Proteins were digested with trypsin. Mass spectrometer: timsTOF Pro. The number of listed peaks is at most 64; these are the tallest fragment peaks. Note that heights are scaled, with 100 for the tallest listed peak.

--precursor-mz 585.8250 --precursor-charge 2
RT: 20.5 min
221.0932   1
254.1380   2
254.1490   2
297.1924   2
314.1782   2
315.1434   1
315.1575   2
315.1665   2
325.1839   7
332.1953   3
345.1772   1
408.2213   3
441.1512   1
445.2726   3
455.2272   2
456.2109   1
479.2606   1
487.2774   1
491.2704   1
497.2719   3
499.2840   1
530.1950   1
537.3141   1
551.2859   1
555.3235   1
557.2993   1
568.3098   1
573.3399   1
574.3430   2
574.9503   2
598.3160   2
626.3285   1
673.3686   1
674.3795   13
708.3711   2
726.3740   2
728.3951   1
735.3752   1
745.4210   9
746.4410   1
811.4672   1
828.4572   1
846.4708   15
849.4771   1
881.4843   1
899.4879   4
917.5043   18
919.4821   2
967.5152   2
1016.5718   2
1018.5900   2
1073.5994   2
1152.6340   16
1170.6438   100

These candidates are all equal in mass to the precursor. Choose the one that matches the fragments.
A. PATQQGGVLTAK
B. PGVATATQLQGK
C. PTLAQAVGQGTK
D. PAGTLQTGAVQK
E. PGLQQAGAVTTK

The answer is B, PGVATATQLQGK. The matched b and y ions number 1 for A, 15 for B, 1 for C, 4 for D and 2 for E.

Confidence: 0.99
Identified fragments: 254.1490 = b_3 | 297.1924 = a_4 | 315.1665 = y_3-NH3 | 325.1839 = b_4 | 332.1953 = y_3 | 345.1772 = int ATAT | 408.2213 = b_5-H2O | 445.2726 = y_4 | 479.2606 = b_6-H2O | 497.2719 = b_6 | 573.3399 = y_5 | 598.3160 = b_7 | 674.3795 = y_6 | 708.3711 = b_8-H2O | 726.3740 = b_8 | 728.3951 = y_7-NH3 | 745.4210 = y_7 | 828.4572 = y_8-H2O | 846.4708 = y_8 | 899.4879 = y_9-H2O | 917.5043 = y_9 | 967.5152 = b_10 | 1016.5718 = y_10 | 1073.5994 = y_11 | 1170.6438 = precursor